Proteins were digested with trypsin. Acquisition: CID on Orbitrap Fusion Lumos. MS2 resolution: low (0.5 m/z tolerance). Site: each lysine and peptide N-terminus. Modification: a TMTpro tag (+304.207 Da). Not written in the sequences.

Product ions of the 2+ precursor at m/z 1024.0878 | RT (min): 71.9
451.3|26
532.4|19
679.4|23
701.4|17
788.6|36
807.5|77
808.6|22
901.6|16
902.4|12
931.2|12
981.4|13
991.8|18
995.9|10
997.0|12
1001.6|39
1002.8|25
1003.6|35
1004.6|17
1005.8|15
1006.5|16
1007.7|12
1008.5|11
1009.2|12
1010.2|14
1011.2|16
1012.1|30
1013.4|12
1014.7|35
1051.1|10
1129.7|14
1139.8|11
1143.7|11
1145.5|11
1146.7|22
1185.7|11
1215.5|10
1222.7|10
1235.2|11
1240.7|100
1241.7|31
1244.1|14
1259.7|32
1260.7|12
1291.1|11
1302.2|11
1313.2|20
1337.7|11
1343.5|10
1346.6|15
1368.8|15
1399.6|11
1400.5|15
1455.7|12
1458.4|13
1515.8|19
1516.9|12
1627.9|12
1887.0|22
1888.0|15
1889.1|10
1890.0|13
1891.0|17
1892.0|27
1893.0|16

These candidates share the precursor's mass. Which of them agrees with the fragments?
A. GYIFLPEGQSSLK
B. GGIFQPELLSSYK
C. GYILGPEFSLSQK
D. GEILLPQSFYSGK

Which one? B, GGIFQPELLSSYK. Number of matched b and y ions: 2 for A, 15 for B, 3 for C and 1 for D.

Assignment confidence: 0.99
Identified fragments: y1 451.3, y3 701.4, y4 788.6, y5 901.6, y6 1014.7, y7 1143.7, y8 1240.7, y9 1368.8, y10 1515.8, b3 532.4, b4 679.4, b5 807.5, b8 1146.7, b9 1259.7, b10 1346.6, y8-H2O 1222.7, b8-NH3 1129.7, b5 iso1 808.6, y8 iso1 1241.7, b9 iso1 1260.7, y10 iso1 1516.9